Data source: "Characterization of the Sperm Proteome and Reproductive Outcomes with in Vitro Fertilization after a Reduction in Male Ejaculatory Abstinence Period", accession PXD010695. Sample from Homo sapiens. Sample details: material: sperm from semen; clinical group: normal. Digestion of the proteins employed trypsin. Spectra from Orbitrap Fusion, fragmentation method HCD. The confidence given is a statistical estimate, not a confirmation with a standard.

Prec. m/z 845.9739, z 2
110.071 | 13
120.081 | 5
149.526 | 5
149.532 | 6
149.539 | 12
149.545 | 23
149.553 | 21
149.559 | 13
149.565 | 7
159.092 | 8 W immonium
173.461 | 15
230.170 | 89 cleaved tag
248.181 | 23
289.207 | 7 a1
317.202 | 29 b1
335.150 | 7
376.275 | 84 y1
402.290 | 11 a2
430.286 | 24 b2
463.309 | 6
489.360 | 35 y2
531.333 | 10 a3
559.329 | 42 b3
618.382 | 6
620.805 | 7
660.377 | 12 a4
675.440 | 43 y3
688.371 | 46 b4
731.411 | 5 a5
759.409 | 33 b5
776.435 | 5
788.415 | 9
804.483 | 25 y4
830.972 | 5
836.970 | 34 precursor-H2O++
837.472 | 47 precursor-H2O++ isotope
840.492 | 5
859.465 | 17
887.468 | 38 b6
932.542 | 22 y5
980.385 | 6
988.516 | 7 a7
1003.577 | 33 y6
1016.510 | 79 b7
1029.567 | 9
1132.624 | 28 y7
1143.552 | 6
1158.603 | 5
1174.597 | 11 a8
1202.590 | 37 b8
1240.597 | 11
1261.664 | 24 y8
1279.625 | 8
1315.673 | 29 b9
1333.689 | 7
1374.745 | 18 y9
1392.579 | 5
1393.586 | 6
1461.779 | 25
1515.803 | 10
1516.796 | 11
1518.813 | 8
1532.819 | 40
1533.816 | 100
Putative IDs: {"(+229.16)-SLEEAQEWLK(+229.16)": "almost certain"}
Mods: a TMT 6/10/11-plex tag on the N-terminus and a TMT 6/10/11-plex tag on K10 | Matched intensity: 66% | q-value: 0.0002 | Protein's organism: Homo sapiens | Measured neutral mass: 1689.933 Da | Order taken from the database: none